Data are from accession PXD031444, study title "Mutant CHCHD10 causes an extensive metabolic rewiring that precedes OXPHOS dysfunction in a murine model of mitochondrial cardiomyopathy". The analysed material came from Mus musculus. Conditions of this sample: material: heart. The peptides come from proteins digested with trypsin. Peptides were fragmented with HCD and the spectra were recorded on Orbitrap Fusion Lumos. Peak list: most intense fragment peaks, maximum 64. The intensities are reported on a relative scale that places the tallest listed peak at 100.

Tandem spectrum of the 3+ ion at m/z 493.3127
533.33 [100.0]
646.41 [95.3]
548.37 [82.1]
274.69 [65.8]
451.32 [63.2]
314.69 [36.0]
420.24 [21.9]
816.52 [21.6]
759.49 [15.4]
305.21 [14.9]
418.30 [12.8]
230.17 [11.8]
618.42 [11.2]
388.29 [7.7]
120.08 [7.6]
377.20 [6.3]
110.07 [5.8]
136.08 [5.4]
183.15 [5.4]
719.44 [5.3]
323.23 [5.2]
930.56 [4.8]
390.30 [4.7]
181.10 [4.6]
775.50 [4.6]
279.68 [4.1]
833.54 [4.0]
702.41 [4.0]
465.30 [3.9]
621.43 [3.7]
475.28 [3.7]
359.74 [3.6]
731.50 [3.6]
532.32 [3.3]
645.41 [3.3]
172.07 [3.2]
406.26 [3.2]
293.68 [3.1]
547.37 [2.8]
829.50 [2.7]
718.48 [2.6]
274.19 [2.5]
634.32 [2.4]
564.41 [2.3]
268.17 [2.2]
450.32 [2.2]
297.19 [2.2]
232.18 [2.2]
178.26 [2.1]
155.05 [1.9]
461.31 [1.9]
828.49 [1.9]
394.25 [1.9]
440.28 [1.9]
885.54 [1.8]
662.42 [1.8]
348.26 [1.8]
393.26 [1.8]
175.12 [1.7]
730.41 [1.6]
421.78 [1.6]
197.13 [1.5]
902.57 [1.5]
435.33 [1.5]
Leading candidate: (+304.21)-LDLLGNPK(+304.21) (99%)
Molecular formula: C55[13C]14H118N12[15N]4O18
Calculated mass: 1476.9161 Da
Mass error: +0.1 ppm
Bonds covered: 7 of 7
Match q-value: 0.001
Organism: Mus musculus
Stretches of unproven order: none
Marked peaks:
- 172.07: internal GN
- 274.69: y2++
- 305.21: whole tag
- 390.30: a1
- 418.30: b1
- 451.32: y1
- 533.33: b2
- 548.37: y2
- 618.42: a3
- 646.41: b3
- 662.42: y3
- 702.41: y4-NH3
- 719.44: y4
- 731.50: a4
- 759.49: b4
- 816.52: b5
- 902.57: a6
- 930.56: b6